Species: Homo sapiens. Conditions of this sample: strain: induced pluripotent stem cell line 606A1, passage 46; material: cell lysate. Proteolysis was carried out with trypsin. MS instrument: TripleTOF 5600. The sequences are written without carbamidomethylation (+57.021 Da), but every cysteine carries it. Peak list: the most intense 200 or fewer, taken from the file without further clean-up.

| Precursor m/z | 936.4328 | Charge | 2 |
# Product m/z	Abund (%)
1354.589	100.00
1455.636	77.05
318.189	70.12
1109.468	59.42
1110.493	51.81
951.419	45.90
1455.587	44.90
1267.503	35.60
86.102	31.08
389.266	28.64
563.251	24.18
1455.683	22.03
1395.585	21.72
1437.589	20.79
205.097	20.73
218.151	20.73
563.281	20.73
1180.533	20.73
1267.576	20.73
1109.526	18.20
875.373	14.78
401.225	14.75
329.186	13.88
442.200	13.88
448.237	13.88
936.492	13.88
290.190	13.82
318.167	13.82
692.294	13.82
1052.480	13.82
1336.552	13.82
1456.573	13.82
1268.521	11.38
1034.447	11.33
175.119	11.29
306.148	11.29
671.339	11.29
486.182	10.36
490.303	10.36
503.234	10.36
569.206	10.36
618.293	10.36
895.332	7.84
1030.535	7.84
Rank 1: FGIVTSSAGTGTTEDTEAK [firm, 99%]
Modified residues: none
Molecular formula: C78H126N20O33
Mass error: -15.3 ppm
Share of listed intensity explained: 36%
Cleavages seen: 9 of 18
Protein: SAP domain-containing ribonucleoprotein (SARNP, P82979)
Peak labels: b2 = 205.10 | y2 = 218.15 | a3 = 290.19 | y3-H2O = 329.19 | y4 = 448.24 | y9 = 951.42 | y10-H2O = 1034.45 | y10 = 1052.48 | y12 = 1180.53 | y13 = 1267.58 | y14 = 1354.59 | y15 = 1455.64